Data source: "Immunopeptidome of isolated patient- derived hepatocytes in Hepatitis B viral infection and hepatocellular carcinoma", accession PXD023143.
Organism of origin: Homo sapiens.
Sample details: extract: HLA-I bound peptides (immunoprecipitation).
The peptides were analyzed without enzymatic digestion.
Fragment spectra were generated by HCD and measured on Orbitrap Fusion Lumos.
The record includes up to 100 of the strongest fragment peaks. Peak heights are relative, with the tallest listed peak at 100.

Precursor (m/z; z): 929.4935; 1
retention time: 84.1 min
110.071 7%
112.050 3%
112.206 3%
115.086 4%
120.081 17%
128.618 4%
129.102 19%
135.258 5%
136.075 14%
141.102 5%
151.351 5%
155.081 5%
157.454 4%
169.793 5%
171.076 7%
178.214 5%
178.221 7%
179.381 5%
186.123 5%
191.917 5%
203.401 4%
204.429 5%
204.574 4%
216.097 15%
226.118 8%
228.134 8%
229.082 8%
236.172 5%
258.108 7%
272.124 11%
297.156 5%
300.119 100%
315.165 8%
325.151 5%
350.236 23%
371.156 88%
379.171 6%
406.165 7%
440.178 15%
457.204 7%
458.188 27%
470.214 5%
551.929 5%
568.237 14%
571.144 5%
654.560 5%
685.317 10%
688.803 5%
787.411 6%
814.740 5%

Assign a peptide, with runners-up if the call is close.
  [Acetyl]-ADAASQVLL (99%)

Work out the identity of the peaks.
[(216.10, "internal-SQ"), (228.13, "internal-QV"), (229.08, "b2"), (258.11, "internal-DAA"), (272.12, "a3"), (297.16, "internal-SQV-H2O"), (300.12, "b3"), (315.17, "internal-SQV"), (371.16, "b4"), (440.18, "b5-H2O"), (458.19, "b5"), (568.24, "b6-H2O"), (685.32, "b7")]

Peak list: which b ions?
b2, b3, b4, b5 and b7.

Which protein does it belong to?
Mitochondrial carrier homolog 2 (MTCH2, Q9Y6C9), residues 2 to 10.

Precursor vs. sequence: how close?
Computed m/z 929.4938, giving -0.4 ppm error.

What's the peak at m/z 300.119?
m/z 300.119 is identified as b3, representing the first 3 residues (ADA), charge 1+.